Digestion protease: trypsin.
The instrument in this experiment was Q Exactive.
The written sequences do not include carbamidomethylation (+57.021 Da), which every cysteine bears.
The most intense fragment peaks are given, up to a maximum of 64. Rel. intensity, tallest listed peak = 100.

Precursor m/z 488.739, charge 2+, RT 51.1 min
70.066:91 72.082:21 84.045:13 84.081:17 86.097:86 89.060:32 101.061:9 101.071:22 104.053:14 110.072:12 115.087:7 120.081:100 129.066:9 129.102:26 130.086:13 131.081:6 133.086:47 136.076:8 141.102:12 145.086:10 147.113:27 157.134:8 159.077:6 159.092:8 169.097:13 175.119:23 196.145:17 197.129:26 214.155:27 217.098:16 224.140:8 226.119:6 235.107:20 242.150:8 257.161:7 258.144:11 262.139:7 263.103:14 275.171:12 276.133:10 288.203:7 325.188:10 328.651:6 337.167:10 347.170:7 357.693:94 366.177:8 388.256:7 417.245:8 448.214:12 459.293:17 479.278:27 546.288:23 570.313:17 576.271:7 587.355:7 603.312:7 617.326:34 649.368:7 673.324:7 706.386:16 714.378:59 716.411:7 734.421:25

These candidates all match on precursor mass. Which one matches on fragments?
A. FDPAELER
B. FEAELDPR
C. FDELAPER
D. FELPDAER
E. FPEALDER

A

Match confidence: very strong
Fragment ions: y1+ +R (175.12), y3+ +LE (417.25), y4+ +E (546.29), y5+ +A (617.33), y6+ +P (714.38), y6++ (357.69), b2+ +FD (263.10), b6+ (673.32), a2+ (235.11), internal PA-CO (141.10), internal PA (169.10), immonium P (70.07), immonium E-H2O (84.05), immonium L/I (86.10), immonium F (120.08)